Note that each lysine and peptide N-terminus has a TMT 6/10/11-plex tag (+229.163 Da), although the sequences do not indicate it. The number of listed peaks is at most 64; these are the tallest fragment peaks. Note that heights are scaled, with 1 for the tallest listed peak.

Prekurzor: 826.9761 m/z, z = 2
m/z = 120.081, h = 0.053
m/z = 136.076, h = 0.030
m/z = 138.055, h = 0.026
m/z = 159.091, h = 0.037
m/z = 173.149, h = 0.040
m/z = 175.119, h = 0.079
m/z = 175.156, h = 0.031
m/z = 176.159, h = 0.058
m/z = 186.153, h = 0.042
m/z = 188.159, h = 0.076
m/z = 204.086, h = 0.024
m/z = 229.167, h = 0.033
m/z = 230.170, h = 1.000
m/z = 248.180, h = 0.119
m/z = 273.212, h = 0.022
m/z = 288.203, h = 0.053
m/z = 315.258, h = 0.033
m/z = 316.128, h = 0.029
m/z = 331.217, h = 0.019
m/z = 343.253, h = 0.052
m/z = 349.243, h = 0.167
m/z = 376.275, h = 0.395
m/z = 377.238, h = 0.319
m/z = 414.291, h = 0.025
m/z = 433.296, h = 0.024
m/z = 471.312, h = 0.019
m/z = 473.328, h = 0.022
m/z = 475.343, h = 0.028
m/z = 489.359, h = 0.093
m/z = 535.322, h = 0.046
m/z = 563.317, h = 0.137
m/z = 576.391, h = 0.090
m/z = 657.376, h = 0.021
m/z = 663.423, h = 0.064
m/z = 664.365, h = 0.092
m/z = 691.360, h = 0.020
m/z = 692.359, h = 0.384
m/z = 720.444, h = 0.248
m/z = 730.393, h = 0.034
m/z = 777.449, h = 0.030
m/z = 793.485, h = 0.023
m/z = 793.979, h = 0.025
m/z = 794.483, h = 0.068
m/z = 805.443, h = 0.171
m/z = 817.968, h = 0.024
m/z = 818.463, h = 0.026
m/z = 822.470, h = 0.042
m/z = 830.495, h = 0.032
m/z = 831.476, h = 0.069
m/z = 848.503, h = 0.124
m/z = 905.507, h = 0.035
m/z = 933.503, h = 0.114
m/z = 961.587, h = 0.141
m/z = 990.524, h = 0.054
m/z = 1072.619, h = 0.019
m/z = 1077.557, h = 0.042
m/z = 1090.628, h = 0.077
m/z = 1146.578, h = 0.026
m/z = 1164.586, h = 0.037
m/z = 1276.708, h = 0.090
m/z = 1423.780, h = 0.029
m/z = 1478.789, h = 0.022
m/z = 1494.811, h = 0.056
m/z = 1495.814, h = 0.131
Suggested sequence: FWELQGSSLK (firm, 99%)
Mods: only the fixed ones
Formula: C72[13C]8H123N15[15N]2O20
Calculated monoisotopic mass: 1651.9339 Da
Matched intensity: 76%
Bonds covered: 9 of 9
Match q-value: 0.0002
Neutral mass: 1651.938 Da
Residues the ladder does not order: none
Ion assignments: 120.081 (Imm-F), 159.091 (Imm-W), 230.170 (intact tag), 316.128 (int(WE)), 349.243 (a1), 376.275 (y1), 377.238 (b1), 489.359 (y2), 535.322 (a2), 563.317 (b2), 576.391 (y3), 663.423 (y4), 664.365 (a3), 692.359 (b3), 720.444 (y5), 777.449 (a4), 805.443 (b4), 817.968 (precursor-18(2+)), 818.463 (precursor-17(2+)), 830.495 (y6-18), 831.476 (y6-17), 848.503 (y6), 905.507 (a5), 933.503 (b5), 961.587 (y7), 990.524 (b6), 1072.619 (y8-18), 1077.557 (b7), 1090.628 (y8), 1146.578 (b8-18), 1164.586 (b8), 1276.708 (y9)

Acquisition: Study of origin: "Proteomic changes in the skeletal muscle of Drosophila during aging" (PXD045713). The sample is from Drosophila melanogaster. Sample conditions: run type: fraction series; strain: w1118; material: thorax (skeletal muscle), male; mixed conditions: age 1 week and 8 weeks; fraction: 10. Proteins were proteolysed with trypsin. The spectra come from Orbitrap Fusion, and fragmentation was by HCD.